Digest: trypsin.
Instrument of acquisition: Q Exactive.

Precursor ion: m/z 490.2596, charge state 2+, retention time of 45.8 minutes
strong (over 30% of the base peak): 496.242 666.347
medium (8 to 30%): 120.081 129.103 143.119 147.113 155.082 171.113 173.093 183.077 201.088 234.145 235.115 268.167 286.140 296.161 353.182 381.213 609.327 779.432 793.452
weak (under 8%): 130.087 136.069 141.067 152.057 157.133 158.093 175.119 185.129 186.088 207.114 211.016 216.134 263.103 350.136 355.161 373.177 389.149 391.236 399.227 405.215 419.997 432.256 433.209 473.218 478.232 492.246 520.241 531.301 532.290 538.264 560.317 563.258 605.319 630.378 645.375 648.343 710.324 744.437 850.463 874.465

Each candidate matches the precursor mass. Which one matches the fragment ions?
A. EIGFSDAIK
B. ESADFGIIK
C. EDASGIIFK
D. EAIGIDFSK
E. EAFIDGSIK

Answer: D, EAIGIDFSK. Matched b and y ion counts: 2 for A, 2 for B, 2 for C, 9 for D and 4 for E.

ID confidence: 99%
Peak labels:
m/z 666.347: y6+
m/z 496.242: y4+
m/z 234.145: y2+
m/z 173.093: a2+
m/z 381.213: y3+
m/z 201.088: b2+
m/z 120.081: imm F
m/z 286.140: GID internal
m/z 183.077: b2-H2O+
m/z 779.432: y7+
m/z 296.161: b3-H2O+
m/z 129.103: y1-H2O+
m/z 147.113: y1+
m/z 143.119: IG-CO internal
m/z 609.327: y5+
m/z 353.182: b4-H2O+
m/z 171.113: IG internal
m/z 216.134: y2-H2O+
m/z 130.087: y1-NH3+
m/z 648.343: y6-H2O+
m/z 263.103: DF internal
m/z 350.136: DFS internal
m/z 850.463: y8+
m/z 157.133: AI-CO internal
m/z 433.209: GIDF internal
m/z 399.227: IGID internal
m/z 185.129: AI internal
m/z 478.232: y4-H2O+